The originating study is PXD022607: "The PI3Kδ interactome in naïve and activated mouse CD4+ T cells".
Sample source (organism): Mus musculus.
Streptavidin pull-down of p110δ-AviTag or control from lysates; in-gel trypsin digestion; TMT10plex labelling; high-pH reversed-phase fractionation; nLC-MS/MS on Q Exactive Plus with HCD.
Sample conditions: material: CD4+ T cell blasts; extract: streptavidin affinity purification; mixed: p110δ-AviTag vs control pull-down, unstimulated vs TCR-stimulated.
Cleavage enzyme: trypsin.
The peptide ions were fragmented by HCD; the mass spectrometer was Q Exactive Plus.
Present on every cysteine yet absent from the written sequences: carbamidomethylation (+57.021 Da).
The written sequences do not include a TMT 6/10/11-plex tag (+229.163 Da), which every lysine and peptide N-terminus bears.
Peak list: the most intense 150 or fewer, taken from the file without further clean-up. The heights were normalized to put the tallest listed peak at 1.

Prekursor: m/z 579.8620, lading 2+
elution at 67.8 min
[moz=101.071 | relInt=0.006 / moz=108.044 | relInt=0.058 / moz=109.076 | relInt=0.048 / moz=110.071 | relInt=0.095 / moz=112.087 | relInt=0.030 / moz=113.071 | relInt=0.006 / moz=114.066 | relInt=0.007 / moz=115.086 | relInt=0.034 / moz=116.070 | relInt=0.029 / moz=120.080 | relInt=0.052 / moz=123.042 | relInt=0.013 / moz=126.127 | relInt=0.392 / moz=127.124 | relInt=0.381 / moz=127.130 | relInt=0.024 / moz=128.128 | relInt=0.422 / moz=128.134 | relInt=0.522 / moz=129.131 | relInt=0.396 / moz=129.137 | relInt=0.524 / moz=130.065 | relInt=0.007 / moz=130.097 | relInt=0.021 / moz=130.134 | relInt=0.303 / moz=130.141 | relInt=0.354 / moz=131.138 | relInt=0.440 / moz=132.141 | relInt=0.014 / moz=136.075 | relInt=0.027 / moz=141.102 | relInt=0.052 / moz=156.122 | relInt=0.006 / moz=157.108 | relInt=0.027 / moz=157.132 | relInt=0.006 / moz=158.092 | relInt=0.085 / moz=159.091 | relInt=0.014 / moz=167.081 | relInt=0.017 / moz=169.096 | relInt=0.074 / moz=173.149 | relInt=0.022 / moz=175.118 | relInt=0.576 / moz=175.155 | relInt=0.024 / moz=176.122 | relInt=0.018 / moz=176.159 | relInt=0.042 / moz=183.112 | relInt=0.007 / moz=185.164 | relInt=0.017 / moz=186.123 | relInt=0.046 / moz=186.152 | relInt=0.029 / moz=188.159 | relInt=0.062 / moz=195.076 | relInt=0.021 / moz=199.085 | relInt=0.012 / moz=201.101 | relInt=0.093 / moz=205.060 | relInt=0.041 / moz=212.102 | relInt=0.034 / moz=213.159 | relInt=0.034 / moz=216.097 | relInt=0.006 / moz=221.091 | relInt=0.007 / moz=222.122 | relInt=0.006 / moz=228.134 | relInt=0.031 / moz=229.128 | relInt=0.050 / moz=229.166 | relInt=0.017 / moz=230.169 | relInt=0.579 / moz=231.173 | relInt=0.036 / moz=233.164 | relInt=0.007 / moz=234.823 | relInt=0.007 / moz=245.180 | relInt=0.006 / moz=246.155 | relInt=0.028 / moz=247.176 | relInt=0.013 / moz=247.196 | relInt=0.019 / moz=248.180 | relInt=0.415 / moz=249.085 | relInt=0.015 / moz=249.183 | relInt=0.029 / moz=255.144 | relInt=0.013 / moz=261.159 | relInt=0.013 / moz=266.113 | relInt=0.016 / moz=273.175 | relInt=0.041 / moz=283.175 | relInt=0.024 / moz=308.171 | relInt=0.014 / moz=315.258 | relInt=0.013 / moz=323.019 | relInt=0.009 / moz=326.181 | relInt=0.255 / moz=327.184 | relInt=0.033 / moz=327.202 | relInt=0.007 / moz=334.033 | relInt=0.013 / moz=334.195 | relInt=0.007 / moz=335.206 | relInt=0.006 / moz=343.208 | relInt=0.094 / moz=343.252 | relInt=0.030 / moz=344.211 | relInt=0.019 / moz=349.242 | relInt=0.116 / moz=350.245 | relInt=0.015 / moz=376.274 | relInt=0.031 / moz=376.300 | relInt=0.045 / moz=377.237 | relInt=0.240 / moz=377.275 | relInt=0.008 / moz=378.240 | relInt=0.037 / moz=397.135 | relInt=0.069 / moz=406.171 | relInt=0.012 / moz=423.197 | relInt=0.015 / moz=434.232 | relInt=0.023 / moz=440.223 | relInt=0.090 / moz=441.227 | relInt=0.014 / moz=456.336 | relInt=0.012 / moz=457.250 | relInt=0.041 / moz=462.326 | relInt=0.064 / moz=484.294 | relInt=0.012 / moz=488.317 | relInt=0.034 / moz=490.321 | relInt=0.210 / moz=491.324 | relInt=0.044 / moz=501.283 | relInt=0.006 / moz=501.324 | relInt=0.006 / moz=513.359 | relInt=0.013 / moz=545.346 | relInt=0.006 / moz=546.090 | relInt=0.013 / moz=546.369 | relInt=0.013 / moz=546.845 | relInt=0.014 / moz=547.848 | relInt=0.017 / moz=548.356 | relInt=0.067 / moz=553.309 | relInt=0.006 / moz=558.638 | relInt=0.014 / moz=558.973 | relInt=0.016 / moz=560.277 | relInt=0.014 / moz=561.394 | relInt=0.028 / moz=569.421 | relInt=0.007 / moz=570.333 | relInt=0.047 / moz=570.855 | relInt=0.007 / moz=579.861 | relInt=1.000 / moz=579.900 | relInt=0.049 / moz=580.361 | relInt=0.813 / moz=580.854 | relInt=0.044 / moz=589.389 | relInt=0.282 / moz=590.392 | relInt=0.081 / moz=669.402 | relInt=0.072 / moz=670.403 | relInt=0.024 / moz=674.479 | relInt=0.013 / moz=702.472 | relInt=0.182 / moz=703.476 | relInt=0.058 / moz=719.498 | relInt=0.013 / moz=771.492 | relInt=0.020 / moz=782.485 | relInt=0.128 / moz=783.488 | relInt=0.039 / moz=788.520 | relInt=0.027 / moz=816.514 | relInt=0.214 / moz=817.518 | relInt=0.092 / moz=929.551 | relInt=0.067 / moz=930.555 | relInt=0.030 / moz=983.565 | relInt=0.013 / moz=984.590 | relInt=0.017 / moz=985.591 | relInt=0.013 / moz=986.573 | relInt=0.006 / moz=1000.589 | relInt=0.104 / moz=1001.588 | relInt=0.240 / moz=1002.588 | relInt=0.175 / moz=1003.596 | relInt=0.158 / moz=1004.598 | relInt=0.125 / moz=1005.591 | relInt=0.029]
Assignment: FIVLNPAR
Certainty: 0.99
Runners-up: -
Modifications: only the fixed ones
Formula: C52[13C]4H92N13[15N]O12
Error: -2.5 ppm
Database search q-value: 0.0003
Organism: Mus musculus
Order not shown by the fragments: none
Identified fragments:
immonium R-NH3	112.087
immonium F	120.080
reporter ion	126.127
reporter ion	127.124
reporter ion	127.130
reporter ion	128.128
reporter ion	128.134
reporter ion	129.131
reporter ion	129.137
reporter ion	130.134
reporter ion	130.141
reporter ion	131.138
reporter ion+i	132.141
internal PA-CO	141.102
y1-H2O	157.108
y1-NH3	158.092
internal PA	169.096
y1	175.118
y1+i	176.122
internal IV-CO	185.164
internal NP	212.102
internal IV	213.159
internal LN	228.134
y4^2	229.128
intact tag	230.169
intact tag+i	231.173
y2	246.155
y3-NH3	326.181
y3-NH3+i	327.184
internal VLN	327.202
y6^2	335.206
y3	343.208
y3+i	344.211
a1	349.242
a1+i	350.245
b1	377.237
b1+i	378.240
y4-NH3	440.223
y4-NH3+i	441.227
y4	457.250
a2	462.326
b2	490.321
b2+i	491.324
y5-NH3	553.309
a3	561.394
y5	570.333
parent-H2O^2	570.855
parent^2	579.861
parent^2+i	580.361
b3	589.389
b3+i	590.392
y6	669.402
y6+i	670.403
a4	674.479
b4	702.472
b4+i	703.476
y7	782.485
y7+i	783.488
a5	788.520
b5	816.514
b5+i	817.518